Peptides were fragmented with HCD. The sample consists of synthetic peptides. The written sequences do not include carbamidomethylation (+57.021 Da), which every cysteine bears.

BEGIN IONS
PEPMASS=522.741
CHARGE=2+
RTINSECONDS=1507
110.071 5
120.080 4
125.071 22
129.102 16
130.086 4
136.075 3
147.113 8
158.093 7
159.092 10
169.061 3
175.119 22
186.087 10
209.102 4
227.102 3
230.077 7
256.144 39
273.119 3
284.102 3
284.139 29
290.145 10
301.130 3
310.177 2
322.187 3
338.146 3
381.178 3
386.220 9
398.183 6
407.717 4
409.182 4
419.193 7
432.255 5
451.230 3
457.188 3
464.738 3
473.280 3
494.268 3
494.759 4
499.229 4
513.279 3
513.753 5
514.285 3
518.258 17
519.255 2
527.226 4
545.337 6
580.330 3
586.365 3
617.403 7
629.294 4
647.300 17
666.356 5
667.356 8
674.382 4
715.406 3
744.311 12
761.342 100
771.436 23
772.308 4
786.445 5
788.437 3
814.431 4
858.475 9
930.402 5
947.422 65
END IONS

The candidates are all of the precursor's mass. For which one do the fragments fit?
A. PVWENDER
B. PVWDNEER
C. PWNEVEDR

Answer: C
Number of matched b and y ions: 3 for A, 2 for B and 11 for C.

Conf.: 99%
Peak identities:
  158.093 y1-NH3+
  159.092 imm W
  175.119 y1+
  256.144 a2+
  273.119 y2-NH3+
  284.139 b2+
  290.145 y2+
  301.130 WN internal
  381.178 y6++
  398.183 b3+
  419.193 y3+
  499.229 a4+
  518.258 y4+
  527.226 b4+
  629.294 y5-H2O+
  647.300 y5+
  744.311 y6-NH3+
  761.342 y6+
  930.402 y7-NH3+
  947.422 y7+